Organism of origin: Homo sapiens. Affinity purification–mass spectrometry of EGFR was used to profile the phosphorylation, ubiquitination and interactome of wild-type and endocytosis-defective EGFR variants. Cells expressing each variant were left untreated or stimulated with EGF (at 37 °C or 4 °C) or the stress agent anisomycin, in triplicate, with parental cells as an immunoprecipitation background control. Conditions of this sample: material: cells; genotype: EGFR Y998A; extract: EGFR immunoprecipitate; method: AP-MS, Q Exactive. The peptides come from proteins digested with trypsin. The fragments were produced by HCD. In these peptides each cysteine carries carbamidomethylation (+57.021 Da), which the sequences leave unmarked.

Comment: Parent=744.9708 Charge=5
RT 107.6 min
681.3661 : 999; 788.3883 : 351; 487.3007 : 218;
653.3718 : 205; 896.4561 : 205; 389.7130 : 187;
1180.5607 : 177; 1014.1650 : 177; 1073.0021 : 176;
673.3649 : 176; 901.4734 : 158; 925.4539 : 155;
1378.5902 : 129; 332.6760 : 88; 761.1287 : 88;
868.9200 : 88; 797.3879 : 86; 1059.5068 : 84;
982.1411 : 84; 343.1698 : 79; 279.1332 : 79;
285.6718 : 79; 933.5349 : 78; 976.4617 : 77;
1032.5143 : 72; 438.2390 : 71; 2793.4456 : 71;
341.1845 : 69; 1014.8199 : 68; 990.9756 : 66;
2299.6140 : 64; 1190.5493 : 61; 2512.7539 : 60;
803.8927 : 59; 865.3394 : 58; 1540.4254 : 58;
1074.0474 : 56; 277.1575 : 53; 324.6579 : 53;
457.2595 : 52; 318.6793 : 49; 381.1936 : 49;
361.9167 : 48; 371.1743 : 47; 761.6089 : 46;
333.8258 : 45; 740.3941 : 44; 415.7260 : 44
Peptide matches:
1) GERLPQPPICTIDVYMIMVKCWMIDADSRPK via the M+1 peak: very likely, 90%
Mods: only the fixed ones
Monoisotopic mass: 3718.8166 Da
Backbone bonds with an ion: 13 of 30
Source protein: Epidermal growth factor receptor (EGFR, P00533)
Marked peaks: 487.3007: y4, 673.3649: y6, 788.3883: y7, 901.4734: y8, 1032.5143: y9, 868.9200: y14^2, 925.4539: y15^2, 990.9756: y16^2, 343.1698: b3, 277.1575: b5^2, 681.3661: b6, 341.1845: b6^2, 389.7130: b7^2, 438.2390: b8^2, 332.6760: b6-NH3^2, 381.1936: b7-NH3^2, 653.3718: a6, 371.1743: int PIC